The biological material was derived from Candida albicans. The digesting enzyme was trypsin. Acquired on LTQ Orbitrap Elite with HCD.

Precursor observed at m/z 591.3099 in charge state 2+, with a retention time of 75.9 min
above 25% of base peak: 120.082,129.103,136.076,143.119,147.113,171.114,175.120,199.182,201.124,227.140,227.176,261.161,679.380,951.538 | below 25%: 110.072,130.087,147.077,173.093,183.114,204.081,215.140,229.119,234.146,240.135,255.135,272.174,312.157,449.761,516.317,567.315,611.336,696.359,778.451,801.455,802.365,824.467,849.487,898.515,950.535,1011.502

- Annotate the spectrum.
  m/z 147.113: y1
m/z 234.146: y2
m/z 567.315: y5
m/z 696.359: y6
m/z 1011.502: y9
m/z 171.114: b2
m/z 129.103: y1-18
m/z 130.087: y1-17
m/z 240.135: b3-18
m/z 143.119: a2
m/z 136.076: Imm-Y

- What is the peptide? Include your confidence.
  GLSDIEYGISK (prob. 0.99)
Probable co-eluting peptide: EVTAVYIVER, 2+, precursor 589.83. Ions: y1 175.120, b2 229.119, y4 516.317, y5 679.380, y6 778.451, y7 849.487, y8 950.535